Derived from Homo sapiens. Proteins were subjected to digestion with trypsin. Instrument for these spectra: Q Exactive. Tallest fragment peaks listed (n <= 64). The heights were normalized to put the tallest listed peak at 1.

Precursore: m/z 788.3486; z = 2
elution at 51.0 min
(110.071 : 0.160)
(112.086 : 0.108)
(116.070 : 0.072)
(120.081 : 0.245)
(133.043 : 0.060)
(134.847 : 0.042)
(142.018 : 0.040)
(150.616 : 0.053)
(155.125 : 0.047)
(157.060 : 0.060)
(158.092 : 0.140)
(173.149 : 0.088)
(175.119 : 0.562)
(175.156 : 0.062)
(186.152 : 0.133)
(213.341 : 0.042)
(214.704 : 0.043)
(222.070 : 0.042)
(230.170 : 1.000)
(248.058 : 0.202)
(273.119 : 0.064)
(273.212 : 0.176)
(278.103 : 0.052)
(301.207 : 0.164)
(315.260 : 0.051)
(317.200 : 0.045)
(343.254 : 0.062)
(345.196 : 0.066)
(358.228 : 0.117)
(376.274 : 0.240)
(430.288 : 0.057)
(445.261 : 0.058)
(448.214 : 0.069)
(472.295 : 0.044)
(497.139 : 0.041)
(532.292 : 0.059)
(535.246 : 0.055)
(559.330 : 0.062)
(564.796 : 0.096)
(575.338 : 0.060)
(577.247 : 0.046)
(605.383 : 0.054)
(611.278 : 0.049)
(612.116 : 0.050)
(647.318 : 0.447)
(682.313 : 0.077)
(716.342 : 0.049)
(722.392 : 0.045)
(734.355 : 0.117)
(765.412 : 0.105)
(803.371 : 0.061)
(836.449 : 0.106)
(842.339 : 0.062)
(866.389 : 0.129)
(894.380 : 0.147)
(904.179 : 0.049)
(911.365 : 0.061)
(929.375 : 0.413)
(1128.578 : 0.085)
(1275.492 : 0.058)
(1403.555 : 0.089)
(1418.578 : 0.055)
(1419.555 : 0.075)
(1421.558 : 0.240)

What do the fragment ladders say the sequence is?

With a charge of 2+, the precursor at m/z 788.3486 amounts to 1574.683 Da as a neutral molecule.

y ions read from the C-terminal end; the starting point is water plus a proton (19.018):
y1 175.119: +156.101 = R
y? 448.214: +273.095 = a gap, perhaps C(+57.02) + L/I, or S + W
y? 535.246: +87.032 = S
y? 682.313: +147.067 = F
y? 842.339: +160.026 = C(+57.02)
y? 929.375: +87.036 = S
y? 1275.492: +346.117 = a gap, perhaps C(+57.02) + W
Remaining mass between the last y ion and MH+: 300.20 = A with the terminal +229.16

In the b series, reading runs from the N-terminus and begins at a proton (1.007):
b1 301.207: +300.200 = A with the terminal +229.16
b2 358.228: +57.021 = G
b3 445.261: +87.033 = S
b4 532.292: +87.031 = S
b5 647.318: +115.026 = D
b6 734.355: +87.037 = S
b7 894.380: +160.025 = C(+57.02)

These steps get as far as [TMT6plex]-AGSSDSC[Carbamidomethyl]FS[273.095]R, leaving the gaps open.

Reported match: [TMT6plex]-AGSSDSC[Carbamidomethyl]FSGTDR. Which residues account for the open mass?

GTD weighs 273.096, for the gap of 273.095.
Total: 1574.683 Da calculated, 1574.683 Da from the precursor.

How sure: 99%
Fragment assignments: 175.12 y1+, 448.21 y4+, 535.25 y5+, 682.31 y6+, 842.34 y7+, 929.38 y8+, 1275.49 y12+, 301.21 b1+, 358.23 b2+, 445.26 b3+, 532.29 b4+, 647.32 b5+, 734.36 b6+, 894.38 b7+, 158.09 y1-NH3+, 273.12 y2-NH3+, 911.37 y8-H2O+, 716.34 b6-H2O+, 273.21 a1+, 866.39 a7+, 112.09 immonium R-NH3, 120.08 immonium F, 133.04 immonium C(cam), 230.17 cleaved tag